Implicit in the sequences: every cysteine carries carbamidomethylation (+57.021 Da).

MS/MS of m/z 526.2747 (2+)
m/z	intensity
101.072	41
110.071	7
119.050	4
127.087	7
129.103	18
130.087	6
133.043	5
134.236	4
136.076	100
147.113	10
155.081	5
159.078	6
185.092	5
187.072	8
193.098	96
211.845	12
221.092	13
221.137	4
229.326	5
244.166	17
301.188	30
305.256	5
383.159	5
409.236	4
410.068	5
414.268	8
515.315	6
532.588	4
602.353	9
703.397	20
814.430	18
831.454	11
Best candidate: GYQTSTLGPK (secure)
Molecular formula: C46H74N12O16; Monoisotopic mass: 1050.5346 Da; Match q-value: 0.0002; Source protein: Outer membrane protein assembly factor BamA (bamA, Q0KA24); Residues: 693-702; Protein's organism: Cupriavidus necator; Order not shown by the fragments: G1-Y2
Assigned peaks:
147.113: y1 +K
244.166: y2 +P
301.188: y3 +G
414.268: y4 +L
515.315: y5 +T
602.353: y6 +S
703.397: y7 +T
831.454: y8 +Q
221.092: b2 +GY
129.103: y1-18
130.087: y1-17
814.430: y8-17
193.098: a2
127.087: internal GP-28
155.081: internal GP
101.072: imm. Q
136.076: imm. Y

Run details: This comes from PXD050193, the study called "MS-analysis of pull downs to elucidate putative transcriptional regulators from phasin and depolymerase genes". Origin (species): Cupriavidus necator H16. Proteins were subjected to digestion with trypsin. Source instrument: Q Exactive HF. The peak lists were processed by MaxQuant, which moves fragments of known charge to their 1+ m/z.